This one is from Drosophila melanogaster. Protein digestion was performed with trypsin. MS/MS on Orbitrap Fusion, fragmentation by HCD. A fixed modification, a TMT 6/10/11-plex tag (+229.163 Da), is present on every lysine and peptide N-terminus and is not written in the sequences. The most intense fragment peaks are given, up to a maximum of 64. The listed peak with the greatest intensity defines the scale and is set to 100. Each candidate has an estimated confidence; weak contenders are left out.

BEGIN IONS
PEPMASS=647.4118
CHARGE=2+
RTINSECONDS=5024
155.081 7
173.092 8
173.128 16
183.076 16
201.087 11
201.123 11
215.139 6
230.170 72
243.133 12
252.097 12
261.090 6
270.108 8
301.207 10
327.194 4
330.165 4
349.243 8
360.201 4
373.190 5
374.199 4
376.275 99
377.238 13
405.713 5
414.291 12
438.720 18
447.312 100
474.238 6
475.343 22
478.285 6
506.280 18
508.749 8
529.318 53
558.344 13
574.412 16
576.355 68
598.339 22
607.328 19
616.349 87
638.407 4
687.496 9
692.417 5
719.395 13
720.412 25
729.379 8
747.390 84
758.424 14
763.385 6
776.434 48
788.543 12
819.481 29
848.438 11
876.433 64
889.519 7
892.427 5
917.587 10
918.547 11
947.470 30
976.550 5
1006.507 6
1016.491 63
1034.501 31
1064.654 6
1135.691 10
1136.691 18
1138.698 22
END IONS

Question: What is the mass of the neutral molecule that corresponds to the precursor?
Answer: 1292.809 Da, which is the difference m/z − 1.00728 multiplied by 2.

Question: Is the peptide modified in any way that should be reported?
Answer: No reportable modification.

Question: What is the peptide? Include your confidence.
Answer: FETLVVK - 0.99

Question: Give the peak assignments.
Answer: 230.17 (intact tag), 349.24 (a1), 376.28 (y1), 377.24 (b1), 475.34 (y2), 478.29 (a2), 506.28 (b2), 574.41 (y3), 607.33 (b3), 638.41 (precursor-H2O^2), 687.50 (y4), 692.42 (a4), 720.41 (b4), 788.54 (y5), 819.48 (b5), 917.59 (y6), 918.55 (b6)

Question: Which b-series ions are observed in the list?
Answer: b1, b2, b3, b4, b5 and b6.